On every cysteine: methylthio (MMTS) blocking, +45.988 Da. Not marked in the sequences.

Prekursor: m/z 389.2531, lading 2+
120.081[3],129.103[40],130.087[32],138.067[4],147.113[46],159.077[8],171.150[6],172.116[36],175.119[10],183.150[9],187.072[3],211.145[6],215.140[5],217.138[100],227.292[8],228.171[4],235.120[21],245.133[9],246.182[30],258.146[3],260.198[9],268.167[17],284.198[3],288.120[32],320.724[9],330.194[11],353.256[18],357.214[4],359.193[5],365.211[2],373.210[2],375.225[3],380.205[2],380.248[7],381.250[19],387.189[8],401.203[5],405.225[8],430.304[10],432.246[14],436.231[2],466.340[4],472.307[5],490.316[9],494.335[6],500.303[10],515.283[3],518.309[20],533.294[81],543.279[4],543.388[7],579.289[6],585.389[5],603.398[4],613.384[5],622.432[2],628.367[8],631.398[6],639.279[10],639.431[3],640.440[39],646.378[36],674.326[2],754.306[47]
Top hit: HPIGILK
Conf.: near certain
Mods: none
Molecular formula: C37H64N10O8
Precursor mass error: +1.0 ppm
Bonds covered: 6 of 6
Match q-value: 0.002
Neutral mass: 776.492 Da
Labelled peaks:
129.103 y1-H2O
130.087 y1-NH3
147.113 y1
235.120 b2
260.198 y2
268.167 int. PIG
284.198 int. IGI
320.724 y6 2+
330.194 b3-H2O
380.248 p-H2O 2+
381.250 int. PIGI
405.225 b4
430.304 y4
490.316 a5
494.335 int. PIGIL
500.303 b5-H2O
518.309 b5
543.388 y5
603.398 a6
613.384 b6-H2O
631.398 b6
640.440 y6

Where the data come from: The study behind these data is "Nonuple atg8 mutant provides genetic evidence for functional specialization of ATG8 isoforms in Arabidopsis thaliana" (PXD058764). Species sampled: Arabidopsis thaliana. Experimental condition: strain: Col-0; material: seedlings, 7-day-old; extract: streptavidin pull-down of biotinylated proteins, on-bead trypsin digest. Digestion: trypsin. Which instrument and fragmentation? Orbitrap Exploris 480 and HCD.